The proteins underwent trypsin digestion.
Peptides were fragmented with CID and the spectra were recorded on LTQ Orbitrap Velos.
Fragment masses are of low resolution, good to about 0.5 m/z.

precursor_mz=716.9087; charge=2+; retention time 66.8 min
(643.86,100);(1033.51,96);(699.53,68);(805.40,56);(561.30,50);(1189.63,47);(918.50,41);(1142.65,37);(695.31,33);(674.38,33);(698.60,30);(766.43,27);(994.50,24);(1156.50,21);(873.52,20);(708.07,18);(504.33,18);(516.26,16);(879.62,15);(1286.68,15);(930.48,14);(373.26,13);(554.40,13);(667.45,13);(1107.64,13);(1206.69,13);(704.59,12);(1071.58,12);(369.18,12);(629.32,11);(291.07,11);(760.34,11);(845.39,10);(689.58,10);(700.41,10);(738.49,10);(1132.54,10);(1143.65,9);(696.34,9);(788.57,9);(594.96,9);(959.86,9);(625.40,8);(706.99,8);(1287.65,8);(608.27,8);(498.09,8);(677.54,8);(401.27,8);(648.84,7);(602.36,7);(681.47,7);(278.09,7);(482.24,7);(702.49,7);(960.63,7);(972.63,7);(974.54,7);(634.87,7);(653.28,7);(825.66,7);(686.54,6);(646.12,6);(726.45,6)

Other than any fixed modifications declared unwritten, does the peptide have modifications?
Reportable modification: yes; oxidation on M9.

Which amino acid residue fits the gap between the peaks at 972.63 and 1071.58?
Gap: 98.95 | Match: valine (V) | Residue mass: 99.07

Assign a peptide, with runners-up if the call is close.
IIVLDIASM(+15.99)VAGSK
Estimated confidence: 99%

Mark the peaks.
291.07 (y_3), 554.40 (b_5), 594.96 (y_12-H2O++), 608.27 (y_6), 667.45 (b_6), 695.31 (y_7), 696.34 (y_7 M+1), 708.07 (precursor-H2O++), 738.49 (b_7), 766.43 (y_8), 825.66 (b_8), 879.62 (y_9), 972.63 (b_9), 994.50 (y_10), 1071.58 (b_10), 1107.64 (y_11), 1142.65 (b_11), 1143.65 (b_11 M+1), 1189.63 (y_12-NH3), 1206.69 (y_12), 1286.68 (b_13), 1287.65 (b_13 M+1)